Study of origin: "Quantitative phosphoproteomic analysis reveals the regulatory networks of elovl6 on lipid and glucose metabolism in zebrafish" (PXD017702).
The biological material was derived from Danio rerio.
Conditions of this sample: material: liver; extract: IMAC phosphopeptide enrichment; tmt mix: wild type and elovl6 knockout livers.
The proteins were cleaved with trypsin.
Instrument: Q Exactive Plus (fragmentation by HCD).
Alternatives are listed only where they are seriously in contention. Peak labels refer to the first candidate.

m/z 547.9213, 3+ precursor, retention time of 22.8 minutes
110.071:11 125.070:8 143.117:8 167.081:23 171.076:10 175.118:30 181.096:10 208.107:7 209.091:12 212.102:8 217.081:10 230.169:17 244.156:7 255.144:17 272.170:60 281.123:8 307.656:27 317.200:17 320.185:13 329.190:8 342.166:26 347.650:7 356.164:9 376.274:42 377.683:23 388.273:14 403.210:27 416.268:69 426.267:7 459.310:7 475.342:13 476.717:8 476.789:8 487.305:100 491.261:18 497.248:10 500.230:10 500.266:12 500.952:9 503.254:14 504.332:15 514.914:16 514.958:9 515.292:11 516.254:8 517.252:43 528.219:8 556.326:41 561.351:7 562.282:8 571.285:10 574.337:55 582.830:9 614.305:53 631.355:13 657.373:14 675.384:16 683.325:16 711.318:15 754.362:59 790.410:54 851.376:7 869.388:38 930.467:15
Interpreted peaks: {"y1 +R": 175.12, "y2 +P": 272.17, "y3 +M": 403.21, "y4 +N": 517.25, "y5 +P": 614.31, "y5²⁺": 307.66, "b1 +(+229.16)-S": 317.20, "b2 +V": 416.27, "b3 +A": 487.31, "b4 +S": 574.34, "b5 +T": 675.38, "b6 +D": 790.41, "y2-NH3": 255.14, "y4-NH3": 500.23, "y6-H3PO4": 683.33, "y6-H3PO4²⁺": 342.17, "y7-H3PO4": 754.36, "y7-H3PO4²⁺": 377.68, "y8-H3PO4": 869.39, "b4-H2O": 556.33, "b5-H2O": 657.37, "b8-H3PO4": 930.47, "a2": 388.27, "a3": 459.31, "internal PN": 212.10, "internal TD": 217.08, "whole tag": 230.17}
Peptide matches:
1) (+229.16)-SVASTDAS(+79.97)PNMPR (near certain, 99%)
PTMs: a TMT 6/10/11-plex tag on the N-terminus and phosphorylation on S8
Chemical formula: C61[13C]4H110N18[15N]O26PS
Mass error: -0.7 ppm
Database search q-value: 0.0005